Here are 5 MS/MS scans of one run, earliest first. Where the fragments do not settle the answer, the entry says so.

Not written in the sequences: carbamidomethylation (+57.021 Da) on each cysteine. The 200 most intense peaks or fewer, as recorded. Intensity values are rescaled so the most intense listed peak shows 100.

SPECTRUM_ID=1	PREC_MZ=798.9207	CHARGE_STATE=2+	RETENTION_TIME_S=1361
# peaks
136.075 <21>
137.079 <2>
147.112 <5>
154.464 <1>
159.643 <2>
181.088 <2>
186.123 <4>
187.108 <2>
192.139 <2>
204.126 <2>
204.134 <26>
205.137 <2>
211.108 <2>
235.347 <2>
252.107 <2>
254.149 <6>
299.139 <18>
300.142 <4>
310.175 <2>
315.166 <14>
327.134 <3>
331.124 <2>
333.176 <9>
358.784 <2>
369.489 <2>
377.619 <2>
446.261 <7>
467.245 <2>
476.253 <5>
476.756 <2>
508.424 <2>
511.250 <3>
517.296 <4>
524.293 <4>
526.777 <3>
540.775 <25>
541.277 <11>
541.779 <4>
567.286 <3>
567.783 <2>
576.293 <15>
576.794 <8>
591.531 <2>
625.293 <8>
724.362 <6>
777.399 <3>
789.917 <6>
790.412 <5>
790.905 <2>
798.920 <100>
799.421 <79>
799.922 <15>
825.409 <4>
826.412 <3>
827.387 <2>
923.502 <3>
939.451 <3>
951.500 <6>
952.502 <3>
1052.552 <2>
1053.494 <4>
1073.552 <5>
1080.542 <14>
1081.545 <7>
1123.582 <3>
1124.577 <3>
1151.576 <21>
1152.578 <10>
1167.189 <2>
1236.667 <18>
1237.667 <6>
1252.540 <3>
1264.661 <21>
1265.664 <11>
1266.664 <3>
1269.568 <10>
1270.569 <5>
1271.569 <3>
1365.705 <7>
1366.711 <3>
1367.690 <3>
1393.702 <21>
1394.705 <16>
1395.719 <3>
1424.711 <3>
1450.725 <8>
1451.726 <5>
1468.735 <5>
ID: [+26.0157]-VQNRPTTQEALEGK (0.75)
Interpreted peaks:
- precursor^2, 798.920
- precursor^2 isotope, 799.421
- y2, 204.134
- b9^2, 540.775
- b12, 1393.702
- b10, 1151.576
- b11, 1264.661
- a11, 1236.667
- b12 isotope, 1394.705
- precursor^2 2nd isotope, 799.922
- b10^2, 576.293
- y3-18, 315.166
- b9, 1080.542
- b9^2 isotope, 541.277
- b11 isotope, 1265.664
- b10 isotope, 1152.578
- y3, 333.176
- b10^2 isotope, 576.794
- b13, 1450.725
- y4, 446.261
- a12, 1365.705
- b9 isotope, 1081.545
- a11 isotope, 1237.667
- b2, 254.149
- precursor-18^2, 789.917
- b8, 951.500
- b8^2, 476.253
- y1, 147.112
- b13 isotope, 1451.726
- precursor-18^2 isotope, 790.412
- y10, 1073.552
- y2-18, 186.123
- b4, 524.293
- b9^2 2nd isotope, 541.779
- y5, 517.296
- b8 isotope, 952.502
- a12 isotope, 1366.711
- a10, 1123.582
- a10 isotope, 1124.577
- a8, 923.502
- b11 2nd isotope, 1266.664
- b12 2nd isotope, 1395.719
- b10-18^2, 567.286
- a9, 1052.552
- b8^2 isotope, 476.756
- y2 isotope, 205.137
- b10-18^2 isotope, 567.783
- b8-18^2, 467.245
- y2-17, 187.108

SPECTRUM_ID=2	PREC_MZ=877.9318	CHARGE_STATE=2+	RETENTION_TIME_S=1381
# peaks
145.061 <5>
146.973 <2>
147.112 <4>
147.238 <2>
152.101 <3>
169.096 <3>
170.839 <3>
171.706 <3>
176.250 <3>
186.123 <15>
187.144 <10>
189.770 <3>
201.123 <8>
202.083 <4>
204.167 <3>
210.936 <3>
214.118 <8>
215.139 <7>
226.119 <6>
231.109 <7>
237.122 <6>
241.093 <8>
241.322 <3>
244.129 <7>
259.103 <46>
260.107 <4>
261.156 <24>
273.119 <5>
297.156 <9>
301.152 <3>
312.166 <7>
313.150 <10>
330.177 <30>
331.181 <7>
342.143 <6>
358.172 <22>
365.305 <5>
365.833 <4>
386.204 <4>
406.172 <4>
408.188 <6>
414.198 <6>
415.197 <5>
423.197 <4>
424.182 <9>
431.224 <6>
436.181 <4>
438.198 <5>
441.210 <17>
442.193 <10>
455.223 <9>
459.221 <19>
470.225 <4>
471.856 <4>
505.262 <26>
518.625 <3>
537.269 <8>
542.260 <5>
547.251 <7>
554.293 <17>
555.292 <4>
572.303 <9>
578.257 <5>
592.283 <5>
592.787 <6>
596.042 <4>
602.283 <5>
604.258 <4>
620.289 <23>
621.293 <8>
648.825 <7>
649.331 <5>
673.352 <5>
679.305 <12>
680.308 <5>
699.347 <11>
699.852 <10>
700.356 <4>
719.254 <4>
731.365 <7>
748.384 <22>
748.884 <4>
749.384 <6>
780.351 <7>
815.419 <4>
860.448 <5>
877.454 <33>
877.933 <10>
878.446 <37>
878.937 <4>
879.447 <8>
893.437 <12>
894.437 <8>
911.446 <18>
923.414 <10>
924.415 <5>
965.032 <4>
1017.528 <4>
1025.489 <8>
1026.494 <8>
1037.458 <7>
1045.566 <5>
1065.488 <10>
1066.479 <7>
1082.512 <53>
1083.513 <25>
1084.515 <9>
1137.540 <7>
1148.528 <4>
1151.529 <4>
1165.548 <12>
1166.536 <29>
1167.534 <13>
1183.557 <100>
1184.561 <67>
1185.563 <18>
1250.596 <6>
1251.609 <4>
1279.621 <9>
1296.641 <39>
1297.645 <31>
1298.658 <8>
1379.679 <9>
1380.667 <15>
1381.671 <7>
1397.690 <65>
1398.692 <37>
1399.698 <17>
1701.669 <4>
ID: GSNVTITGNYKDTE[+14.0157]NK (0.90)
Modifications: methylation on E14
Intensity explained: 75%
Interpreted peaks:
- y10, 1183.557
- y10 isotope, 1184.561
- y12, 1397.690
- y9, 1082.512
- b3, 259.103
- y11, 1296.641
- y12 isotope, 1398.692
- y11 isotope, 1297.645
- a4, 330.177
- y10-17, 1166.536
- y4, 505.262
- y9 isotope, 1083.513
- y2, 261.156
- y5, 620.289
- b4, 358.172
- y6, 748.384
- b5, 459.221
- y7, 911.446
- y10 2nd isotope, 1185.563
- b5-18, 441.210
- b6-18, 554.293
- y12 2nd isotope, 1399.698
- y12-17, 1380.667
- internal-NV-28, 186.123
- y10-17 isotope, 1167.534
- y7-18, 893.437
- y10-18, 1165.548
- y12^2, 699.347
- y12^2 isotope, 699.852
- y9-17, 1065.488
- precursor^2, 877.933
- b5-17, 442.193
- internal-TI-28, 187.144
- y11-17, 1279.621
- b6, 572.303
- y9 2nd isotope, 1084.515
- y12-18, 1379.679
- internal-VT, 201.123
- y5 isotope, 621.293
- y11 2nd isotope, 1298.658
- y8 isotope, 1026.494
- b3-18, 241.093
- internal-NV, 214.118
- y8, 1025.489
- y7-18 isotope, 894.437
- y2-17, 244.129
- y12-17 isotope, 1381.671
- y11^2, 648.825
- a3, 231.109
- a4 isotope, 331.181
- internal-TI, 215.139
- a5, 431.224
- y10^2 isotope, 592.787
- y6 isotope, 749.384
- b12, 1250.596
- internal-TGN, 273.119
- y10^2, 592.283
- y5-18, 602.283
- b2, 145.061
- b7, 673.352
- y11^2 isotope, 649.331
- internal-TGNY, 436.181
- internal-SN, 202.083
- y3-18, 386.204
- b12 isotope, 1251.609
- y1, 147.112
- y12^2 2nd isotope, 700.356
- b3 isotope, 260.107
- b6-18 isotope, 555.292
- internal-SNV, 301.152

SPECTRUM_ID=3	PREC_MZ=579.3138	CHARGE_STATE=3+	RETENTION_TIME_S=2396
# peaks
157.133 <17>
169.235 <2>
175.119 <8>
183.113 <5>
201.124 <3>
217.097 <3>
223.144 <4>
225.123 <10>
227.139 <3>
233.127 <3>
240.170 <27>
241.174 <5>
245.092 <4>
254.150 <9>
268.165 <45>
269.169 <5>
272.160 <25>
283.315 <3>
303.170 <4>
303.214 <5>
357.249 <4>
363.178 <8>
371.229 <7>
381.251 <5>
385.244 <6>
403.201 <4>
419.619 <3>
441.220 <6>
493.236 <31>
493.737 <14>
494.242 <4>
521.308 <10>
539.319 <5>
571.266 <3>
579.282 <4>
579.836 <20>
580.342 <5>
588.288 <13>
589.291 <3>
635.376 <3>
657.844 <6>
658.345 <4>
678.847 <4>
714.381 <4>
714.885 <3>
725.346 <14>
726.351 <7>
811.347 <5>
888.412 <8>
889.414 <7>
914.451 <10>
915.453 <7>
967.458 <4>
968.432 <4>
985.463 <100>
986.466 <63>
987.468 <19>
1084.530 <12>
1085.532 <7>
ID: [+26.0157]-IQISALVPYHFHER (0.90)
Modifications: an acetaldehyde adduct on the N-terminus
Intensity explained: 78%
Interpreted peaks:
- y7, 985.463
- y7 isotope, 986.466
- b2, 268.165
- y7^2, 493.236
- a2, 240.170
- internal-ISA, 272.160
- y7 2nd isotope, 987.468
- y5, 725.346
- y7^2 isotope, 493.737
- y4, 588.288
- y8, 1084.530
- b5-18, 521.308
- internal-ISA-18, 254.150
- y6, 888.412
- y1, 175.119
- y5^2, 363.178
- internal-SALV, 371.229
- y8 isotope, 1085.532
- y5 isotope, 726.351
- y6 isotope, 889.414
- internal-ISAL, 385.244
- y3, 441.220
- b5, 539.319
- b2 isotope, 269.169
- a2 isotope, 241.174
- b3, 381.251
- internal-PYHFHE, 811.347
- internal-IS-18, 183.113
- y7-17, 968.432
- y7^2 2nd isotope, 494.242
- y7-18, 967.458
- b6-17, 635.376
- y4 isotope, 589.291
- y4-17, 571.266
- internal-IS, 201.124

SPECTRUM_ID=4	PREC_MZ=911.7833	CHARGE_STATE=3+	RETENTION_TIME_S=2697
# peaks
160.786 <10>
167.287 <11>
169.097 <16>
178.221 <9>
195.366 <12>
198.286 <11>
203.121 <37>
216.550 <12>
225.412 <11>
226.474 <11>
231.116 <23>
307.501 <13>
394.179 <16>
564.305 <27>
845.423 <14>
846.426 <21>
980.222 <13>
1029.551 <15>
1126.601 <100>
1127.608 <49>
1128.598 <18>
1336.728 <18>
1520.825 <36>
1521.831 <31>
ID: VMYFDAN[+0.9840]GNSLPSPLPALFQNTHAK (0.75) or VMYFDANGN[+0.9840]SLPSPLPALFQNTHAK (0.15)
Interpreted peaks, taking the likeliest candidate:
- y10, 1126.601
- y10 isotope, 1127.608
- a2, 203.121
- y14, 1520.825
- y14 isotope, 1521.831
- b2, 231.116
- y12, 1336.728
- internal-PA, 169.097
- b3, 394.179
- y9, 1029.551
- y7, 845.423

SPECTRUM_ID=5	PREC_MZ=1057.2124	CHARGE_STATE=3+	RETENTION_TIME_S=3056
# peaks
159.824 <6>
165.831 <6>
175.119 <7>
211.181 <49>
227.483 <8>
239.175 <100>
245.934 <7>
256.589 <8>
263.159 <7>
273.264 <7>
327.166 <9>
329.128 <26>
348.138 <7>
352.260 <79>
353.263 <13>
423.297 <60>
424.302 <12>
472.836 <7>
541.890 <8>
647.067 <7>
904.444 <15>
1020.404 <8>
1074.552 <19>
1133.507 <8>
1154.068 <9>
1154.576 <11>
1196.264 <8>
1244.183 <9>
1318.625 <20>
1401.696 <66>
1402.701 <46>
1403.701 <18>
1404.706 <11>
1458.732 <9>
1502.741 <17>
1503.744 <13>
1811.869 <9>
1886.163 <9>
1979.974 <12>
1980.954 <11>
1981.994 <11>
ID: [+26.0157]-VLIALPACPSAAGSGYLTPTEGINAMHYLR (0.40)
Interpreted peaks:
- b2, 239.175
- b3, 352.260
- y12, 1401.696
- b4, 423.297
- a2, 211.181
- y12 isotope, 1402.701
- internal-PAC, 329.128
- y9, 1074.552
- y12 2nd isotope, 1403.701
- y13, 1502.741
- y7, 904.444
- b3 isotope, 353.263
- y13 isotope, 1503.744
- b4 isotope, 424.302
- y18, 1979.974
- y12 3rd isotope, 1404.706
- internal-PSAA, 327.166
- y1, 175.119

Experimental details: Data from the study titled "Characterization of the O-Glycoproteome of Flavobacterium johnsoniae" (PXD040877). Taxonomy: Flavobacterium johnsoniae UW101. Conditions of this sample: strain: UW101; extract: SDS-PAGE gel bands, trypsin digest. Proteins were proteolysed with trypsin. Source instrument: Orbitrap Fusion Lumos.